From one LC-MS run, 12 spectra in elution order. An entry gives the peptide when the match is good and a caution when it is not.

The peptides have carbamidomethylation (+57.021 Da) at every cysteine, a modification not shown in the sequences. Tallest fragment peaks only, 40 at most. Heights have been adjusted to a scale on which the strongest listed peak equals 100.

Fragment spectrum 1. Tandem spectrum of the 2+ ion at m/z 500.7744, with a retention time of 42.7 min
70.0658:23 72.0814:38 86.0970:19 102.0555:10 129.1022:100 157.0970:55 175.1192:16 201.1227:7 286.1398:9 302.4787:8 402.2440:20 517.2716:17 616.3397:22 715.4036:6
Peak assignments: 72.0814: imm. V | 102.0555: imm. E | 129.1022: a2+ | 157.0970: b2+ | 175.1192: y1+ | 286.1398: b3+ | 402.2440: y4+ | 517.2716: y5+ | 616.3397: y6+ | 715.4036: y7+
What it could be:
1) GVEVVDVAGR | 99%
Elemental formula: C42H73N13O15
Calculated mass: 999.5349 Da
Precursor mass error: -0.7 ppm
Explained intensity: 84%
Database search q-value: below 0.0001
Precursor neutral mass: 999.534 Da

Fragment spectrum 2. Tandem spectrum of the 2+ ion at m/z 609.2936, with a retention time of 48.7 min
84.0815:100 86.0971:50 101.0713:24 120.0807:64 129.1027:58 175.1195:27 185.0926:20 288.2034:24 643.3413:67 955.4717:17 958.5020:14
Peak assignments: 86.0971: imm. L/I | 101.0713: imm. Q | 120.0807: imm. F | 175.1195: y1+ | 185.0926: int. PS | 288.2034: y2+ | 643.3413: y5+ | 955.4717: y8+
What it could be:
1) FDPSQPEELR | 90%
Elemental formula: C53H80N14O19
Calculated mass: 1216.5724 Da
Precursor mass error: +0.2 ppm
Explained intensity: 63%
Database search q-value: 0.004
Precursor neutral mass: 1216.573 Da

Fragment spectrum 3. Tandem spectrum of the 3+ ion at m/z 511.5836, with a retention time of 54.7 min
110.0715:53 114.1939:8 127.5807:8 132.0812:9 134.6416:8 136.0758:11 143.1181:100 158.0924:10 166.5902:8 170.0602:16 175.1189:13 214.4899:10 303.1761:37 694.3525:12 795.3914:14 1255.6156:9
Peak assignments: 110.0715: imm. H | 136.0758: imm. Y | 143.1181: a2+ | 158.0924: y1-NH3+ | 175.1189: y1+ | 303.1761: y3+ | 694.3525: y6+ | 795.3914: y7+
What it could be:
1) GIDSDHLTYLDAGR | 90%
Elemental formula: C65H101N19O24
Calculated mass: 1531.7267 Da
Precursor mass error: +1.5 ppm
Explained intensity: 76%
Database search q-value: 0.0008
Precursor neutral mass: 1531.729 Da

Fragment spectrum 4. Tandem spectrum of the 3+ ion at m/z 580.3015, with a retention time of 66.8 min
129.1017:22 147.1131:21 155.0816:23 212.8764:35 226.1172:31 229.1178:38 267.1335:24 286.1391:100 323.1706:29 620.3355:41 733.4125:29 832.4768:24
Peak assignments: 155.0816: int. PG | 226.1172: int. PGA | 229.1178: b2+ | 286.1391: b3+ | 620.3355: y6+ | 733.4125: y7+
What it could be:
1) IDGMPGAAGHVLSTSLGR | 90%
Elemental formula: C73H123N23O24S
Calculated mass: 1737.8832 Da
Precursor mass error: -0.3 ppm
Explained intensity: 63%
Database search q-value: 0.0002
Precursor neutral mass: 1737.883 Da

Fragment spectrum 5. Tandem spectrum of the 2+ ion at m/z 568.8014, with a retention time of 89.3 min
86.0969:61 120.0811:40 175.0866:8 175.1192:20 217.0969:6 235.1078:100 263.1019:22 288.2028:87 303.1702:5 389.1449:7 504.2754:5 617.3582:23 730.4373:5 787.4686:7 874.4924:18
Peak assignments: 86.0969: imm. L/I | 120.0811: imm. F | 175.1192: y1+ | 235.1078: a2+ | 263.1019: b2+ | 288.2028: y2+ | 389.1449: b4-H2O+ | 504.2754: y4+ | 617.3582: y5+ | 730.4373: y6+ | 787.4686: y7+ | 874.4924: y8+
What it could be:
1) DFSGIITDIR | 99%
Elemental formula: C50H81N13O17
Calculated mass: 1135.5873 Da
Precursor mass error: +0.8 ppm
Explained intensity: 95%
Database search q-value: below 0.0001
Precursor neutral mass: 1135.588 Da

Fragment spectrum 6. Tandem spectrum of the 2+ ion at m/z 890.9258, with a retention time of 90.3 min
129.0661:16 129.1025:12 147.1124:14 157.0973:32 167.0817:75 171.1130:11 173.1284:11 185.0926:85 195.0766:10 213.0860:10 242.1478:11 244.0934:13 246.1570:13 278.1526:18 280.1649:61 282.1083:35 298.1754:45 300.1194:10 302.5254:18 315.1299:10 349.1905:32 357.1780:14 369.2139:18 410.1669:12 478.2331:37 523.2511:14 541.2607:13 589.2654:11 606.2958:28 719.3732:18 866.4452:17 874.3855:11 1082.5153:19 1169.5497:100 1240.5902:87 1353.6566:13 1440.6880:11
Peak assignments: 129.0661: b2+ | 129.1025: y1-H2O+ | 147.1124: y1+ | 157.0973: int. PS-CO | 167.0817: int. PS-H2O | 185.0926: int. PS | 213.0860: int. DP | 242.1478: int. LQ | 244.0934: b3+ | 278.1526: y2+ | 280.1649: int. PSL-H2O | 282.1083: int. DPS-H2O | 298.1754: int. PSL | 300.1194: int. DPS | 349.1905: y3+ | 369.2139: int. PSLA | 410.1669: b5-H2O+ | 478.2331: y4+ | 523.2511: b6-H2O+ | 541.2607: b6+ | 589.2654: y5-NH3+ | 606.2958: y5+ | 719.3732: y6+ | 866.4452: y7+ | 1082.5153: y9+ | 1169.5497: y10+ | 1240.5902: y11+ | 1353.6566: y12+ | 1440.6880: y13+
What it could be:
1) GADPSLASSEFLQEAMK | 99%
Elemental formula: C76H121N19O28S
Calculated mass: 1779.8349 Da
Precursor mass error: +1.2 ppm
Explained intensity: 90%
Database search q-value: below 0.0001
From protein: Alpha-glucoside ABC transporter substrate-binding protein (aglE, A0A4Y3QSK2)
Precursor neutral mass: 1779.837 Da

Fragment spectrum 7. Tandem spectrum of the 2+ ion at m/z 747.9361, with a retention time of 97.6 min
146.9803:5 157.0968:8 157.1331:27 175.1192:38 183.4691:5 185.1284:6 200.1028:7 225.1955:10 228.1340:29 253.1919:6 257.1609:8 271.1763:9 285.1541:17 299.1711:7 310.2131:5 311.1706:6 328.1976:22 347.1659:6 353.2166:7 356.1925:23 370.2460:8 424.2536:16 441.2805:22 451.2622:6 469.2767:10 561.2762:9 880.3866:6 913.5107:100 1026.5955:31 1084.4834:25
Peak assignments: 157.0968: int. VG | 157.1331: a2+ | 175.1192: y1+ | 185.1284: b2+ | 228.1340: int. LGG | 271.1763: a4+ | 285.1541: int. LGGG | 299.1711: b4+ | 328.1976: a5+ | 347.1659: y3+ | 356.1925: b5+ | 441.2805: a6+ | 451.2622: b6-H2O+ | 469.2767: b6+ | 913.5107: y9+ | 1026.5955: y10+
What it could be:
1) ALGGGILPLSAVVGDR | 90%
Elemental formula: C66H115N19O20
Calculated mass: 1493.8566 Da
Precursor mass error: +0.7 ppm
Explained intensity: 75%
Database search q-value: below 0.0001
Precursor neutral mass: 1493.858 Da

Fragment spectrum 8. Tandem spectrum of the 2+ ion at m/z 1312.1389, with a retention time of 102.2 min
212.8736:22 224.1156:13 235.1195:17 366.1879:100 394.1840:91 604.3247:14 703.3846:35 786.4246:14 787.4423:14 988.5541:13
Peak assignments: 235.1195: int. HP | 366.1879: a4+ | 394.1840: b4+ | 604.3247: b6+ | 703.3846: b7+ | 786.4246: b8-H2O+ | 787.4423: y8+ | 988.5541: b10+
What it could be:
1) AANHPLVTLAETMDEGADKAAELANA | 60%
Precursor neutral mass: 2622.263 Da

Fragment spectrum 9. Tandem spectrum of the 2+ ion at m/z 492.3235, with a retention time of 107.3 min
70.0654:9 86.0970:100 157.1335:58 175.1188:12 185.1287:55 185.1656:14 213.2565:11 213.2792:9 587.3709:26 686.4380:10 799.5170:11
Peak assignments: 86.0970: imm. L/I | 157.1335: a2+ | 175.1188: y1+ | 185.1287: b2+ | 587.3709: y4+ | 686.4380: y5+ | 799.5170: y6+
What it could be:
1) ALLVWLLR | 99%
Elemental formula: C49H82N12O9
Calculated mass: 982.6328 Da
Precursor mass error: -0.3 ppm
Explained intensity: 86%
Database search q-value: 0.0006
Precursor neutral mass: 982.632 Da

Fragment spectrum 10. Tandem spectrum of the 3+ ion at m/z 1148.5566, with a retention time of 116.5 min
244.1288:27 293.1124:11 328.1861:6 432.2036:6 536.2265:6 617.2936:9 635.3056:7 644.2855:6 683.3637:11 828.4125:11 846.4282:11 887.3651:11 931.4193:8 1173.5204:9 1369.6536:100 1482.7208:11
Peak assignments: 244.1288: b3+ | 293.1124: int. YE | 328.1861: int. EVV | 432.2036: int. FHF | 536.2265: b5+ | 617.2936: b6-H2O+ | 635.3056: b6+ | 931.4193: y8+ | 1173.5204: y11+ | 1369.6536: y13+ | 1482.7208: y14+
What it could be:
1) TAAYEVVEVLGDAPDFHFIPVGNAGNYTAYSR | 60%
Precursor neutral mass: 3442.648 Da

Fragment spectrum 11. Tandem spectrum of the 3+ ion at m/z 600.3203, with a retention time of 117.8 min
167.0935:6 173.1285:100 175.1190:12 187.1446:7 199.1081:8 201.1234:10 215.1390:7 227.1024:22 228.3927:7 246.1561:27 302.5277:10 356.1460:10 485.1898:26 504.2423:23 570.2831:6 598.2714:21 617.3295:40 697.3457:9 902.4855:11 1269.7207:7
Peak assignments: 173.1285: a2+ | 175.1190: y1+ | 187.1446: int. TL-CO | 199.1081: int. PE-CO | 201.1234: b2+ | 215.1390: int. TL | 227.1024: int. PE | 246.1561: y2+ | 356.1460: int. PEE | 485.1898: int. PEEE | 504.2423: y4+ | 598.2714: int. PEEEI | 617.3295: y5+
What it could be:
1) TVPEEEIVATLIEEAR | 90%
Elemental formula: C78H131N19O29
Calculated mass: 1797.9360 Da
Precursor mass error: +1.7 ppm
Explained intensity: 85%
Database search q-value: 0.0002
Precursor neutral mass: 1797.939 Da

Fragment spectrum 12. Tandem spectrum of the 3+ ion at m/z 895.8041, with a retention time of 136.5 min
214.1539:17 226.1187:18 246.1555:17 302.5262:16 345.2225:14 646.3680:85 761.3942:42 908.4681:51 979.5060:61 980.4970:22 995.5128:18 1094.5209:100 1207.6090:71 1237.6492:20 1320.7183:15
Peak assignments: 226.1187: int. PQ | 246.1555: y2+ | 345.2225: y3+ | 646.3680: y6+ | 761.3942: y7+ | 908.4681: y8+ | 979.5060: y9+ | 995.5128: b9+ | 1094.5209: y10+ | 1207.6090: y11+ | 1237.6492: b11+ | 1320.7183: y12+
What it could be:
1) IEKPQAVDNLEQIIDAFDGIMVAR | 90%
Elemental formula: C118H193N31O38S
Calculated mass: 2684.3844 Da
Precursor mass error: +2.3 ppm
Explained intensity: 90%
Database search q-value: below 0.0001
Precursor neutral mass: 2684.390 Da

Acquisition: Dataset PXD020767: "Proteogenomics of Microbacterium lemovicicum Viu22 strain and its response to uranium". The sample was taken from Microbacterium sp. LEw-1055. Conditions of this sample: strain: Viu22. The peptides come from proteins digested with trypsin. These spectra were measured on Q Exactive HF.